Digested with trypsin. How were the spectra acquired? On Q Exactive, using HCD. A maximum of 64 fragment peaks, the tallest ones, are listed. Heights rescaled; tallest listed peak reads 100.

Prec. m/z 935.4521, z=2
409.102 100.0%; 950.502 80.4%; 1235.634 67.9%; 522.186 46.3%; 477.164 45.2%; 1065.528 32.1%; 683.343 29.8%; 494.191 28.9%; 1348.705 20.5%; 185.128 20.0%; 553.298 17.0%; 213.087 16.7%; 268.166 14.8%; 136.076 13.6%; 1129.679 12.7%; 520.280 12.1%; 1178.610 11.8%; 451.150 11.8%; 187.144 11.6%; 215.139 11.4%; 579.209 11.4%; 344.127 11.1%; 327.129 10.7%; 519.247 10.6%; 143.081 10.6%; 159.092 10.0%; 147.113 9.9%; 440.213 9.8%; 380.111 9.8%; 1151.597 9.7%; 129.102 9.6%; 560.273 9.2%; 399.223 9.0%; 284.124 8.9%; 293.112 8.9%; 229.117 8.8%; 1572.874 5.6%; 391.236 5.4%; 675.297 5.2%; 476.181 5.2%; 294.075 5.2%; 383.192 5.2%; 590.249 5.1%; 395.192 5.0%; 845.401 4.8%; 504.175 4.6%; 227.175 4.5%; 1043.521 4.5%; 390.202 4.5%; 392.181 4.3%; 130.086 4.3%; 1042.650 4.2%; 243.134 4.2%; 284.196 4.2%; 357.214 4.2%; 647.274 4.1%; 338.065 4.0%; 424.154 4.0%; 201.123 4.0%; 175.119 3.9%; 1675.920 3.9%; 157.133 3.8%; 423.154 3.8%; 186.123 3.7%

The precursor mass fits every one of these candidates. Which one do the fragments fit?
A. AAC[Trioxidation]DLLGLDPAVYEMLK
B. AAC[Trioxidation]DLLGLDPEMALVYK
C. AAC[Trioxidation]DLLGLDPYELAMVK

Choose A, AAC[Trioxidation]DLLGLDPAVYEMLK.

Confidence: probable, 90%
Interpreted peaks:
147.11,y1+
391.24,y3+
520.28,y4+
683.34,y5+
950.50,y8+
1065.53,y9+
1178.61,y10+
1235.63,y11+
1348.71,y12+
143.08,b2+
294.08,b3+
409.10,b4+
522.19,b5+
129.10,y1-H2O+
130.09,y1-NH3+
504.18,b5-H2O+
494.19,a5+
201.12,int DL-CO
213.09,int DP
227.18,int LL
229.12,int DL
268.17,int PAV
284.12,int DPA
284.20,int LLG
293.11,int YE
338.07,int AC[Trioxidation]D
380.11,int C[Trioxidation]DL
383.19,int GLDP
392.18,int VYE
399.22,int DLLG
424.15,int YEM
451.15,int AC[Trioxidation]DL
560.27,int PAVYE
136.08,immonium Y